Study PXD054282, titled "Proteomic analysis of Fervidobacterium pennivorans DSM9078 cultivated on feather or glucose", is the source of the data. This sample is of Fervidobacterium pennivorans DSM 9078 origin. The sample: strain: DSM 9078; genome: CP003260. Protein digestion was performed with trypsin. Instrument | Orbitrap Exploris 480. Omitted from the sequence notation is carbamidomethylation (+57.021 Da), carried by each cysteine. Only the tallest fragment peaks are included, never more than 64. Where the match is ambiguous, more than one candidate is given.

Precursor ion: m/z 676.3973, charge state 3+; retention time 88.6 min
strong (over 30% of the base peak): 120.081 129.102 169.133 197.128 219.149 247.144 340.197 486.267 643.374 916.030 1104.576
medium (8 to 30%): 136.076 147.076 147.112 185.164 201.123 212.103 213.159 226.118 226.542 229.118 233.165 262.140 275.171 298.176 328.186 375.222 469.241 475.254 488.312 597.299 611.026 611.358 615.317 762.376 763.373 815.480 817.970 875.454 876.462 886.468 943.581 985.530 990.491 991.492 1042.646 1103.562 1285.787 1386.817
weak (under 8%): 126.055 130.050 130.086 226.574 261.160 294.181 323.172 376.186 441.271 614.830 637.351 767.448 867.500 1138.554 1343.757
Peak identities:
* 147.112 = y1 +K
* 262.140 = y2 +D
* 375.222 = y3 +I
* 488.312 = y4 +L
* 815.480 = y7 +DIV
* 943.581 = y8 +K
* 1042.646 = y9 +V
* 1285.787 = y12 +GSV
* 1386.817 = y13 +T
* 767.448 = y14(2+) +F
* 817.970 = y15(2+) +T
* 867.500 = y16(2+) +V
* 916.030 = y17(2+) +P
* 611.026 = y17(3+)
* 643.374 = y18(3+) +P
* 197.128 = b2 +VP
* 294.181 = b3 +P
* 886.468 = b9
* 985.530 = b10 +V
* 129.102 = y1-18
* 130.086 = y1-17
* 169.133 = a2
* 298.176 = internal PVT
* 328.186 = internal DIV
* 441.271 = internal DIVL
* 120.081 = imm(F)
* 611.358 = y17(3+) 13C
Proposed sequence: VPPVTFTGSVVKDIVLIDK (0.99)
Error: -0.7 ppm | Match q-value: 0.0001 | Source protein: Isoaspartyl dipeptidase (Ferpe_1634, H9UDV0) | Organism: Fervidobacterium pennivorans | Stretches of unproven order: G8-S9, D13-V15